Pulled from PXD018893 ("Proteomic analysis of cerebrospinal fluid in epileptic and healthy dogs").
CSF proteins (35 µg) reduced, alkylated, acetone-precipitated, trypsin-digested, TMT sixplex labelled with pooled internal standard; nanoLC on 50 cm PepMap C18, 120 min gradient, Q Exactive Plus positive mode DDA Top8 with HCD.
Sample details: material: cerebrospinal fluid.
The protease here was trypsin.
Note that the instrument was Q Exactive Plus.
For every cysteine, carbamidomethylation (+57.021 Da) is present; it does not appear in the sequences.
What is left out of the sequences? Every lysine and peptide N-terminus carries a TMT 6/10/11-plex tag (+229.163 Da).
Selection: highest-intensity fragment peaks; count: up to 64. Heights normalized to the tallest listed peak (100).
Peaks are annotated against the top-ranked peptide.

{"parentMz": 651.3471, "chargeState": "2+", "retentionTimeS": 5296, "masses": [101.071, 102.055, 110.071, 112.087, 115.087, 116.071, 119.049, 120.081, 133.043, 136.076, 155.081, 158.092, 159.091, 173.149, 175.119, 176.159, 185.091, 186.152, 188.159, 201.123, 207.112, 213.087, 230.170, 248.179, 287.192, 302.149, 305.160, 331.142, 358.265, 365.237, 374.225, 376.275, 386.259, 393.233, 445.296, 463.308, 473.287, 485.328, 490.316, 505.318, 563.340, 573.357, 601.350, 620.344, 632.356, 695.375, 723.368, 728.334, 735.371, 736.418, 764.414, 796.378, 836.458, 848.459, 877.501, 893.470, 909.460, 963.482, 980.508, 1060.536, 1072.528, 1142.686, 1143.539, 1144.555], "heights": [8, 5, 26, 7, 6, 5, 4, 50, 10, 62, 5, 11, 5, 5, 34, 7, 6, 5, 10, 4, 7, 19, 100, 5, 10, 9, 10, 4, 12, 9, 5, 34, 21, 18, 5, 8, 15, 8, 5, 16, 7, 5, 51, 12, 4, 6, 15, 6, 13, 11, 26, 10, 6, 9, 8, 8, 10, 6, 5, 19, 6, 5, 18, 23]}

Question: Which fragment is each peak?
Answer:
tag ion: 230.17
Imm-Y: 136.08
Imm-F: 120.08
y1: 175.12
b1: 393.23
b4: 723.37
y1-NH3: 158.09
y7: 796.38
y2-NH3: 305.16
Imm-C(cam): 133.04
y8: 909.46
a1: 365.24
b6: 893.47
b3: 563.34
Imm-R-NH3: 112.09
a4: 695.38
b5: 836.46
b7: 980.51
int. LGC: 331.14

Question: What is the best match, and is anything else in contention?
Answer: YLGCLGSFR
Chance of being right: 99%
Alternatives: nothing close

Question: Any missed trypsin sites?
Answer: Missed sites: 0.

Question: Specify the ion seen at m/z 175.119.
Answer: m/z 175.119 is labelled y1, which refers to the last residue (R), charge 1+.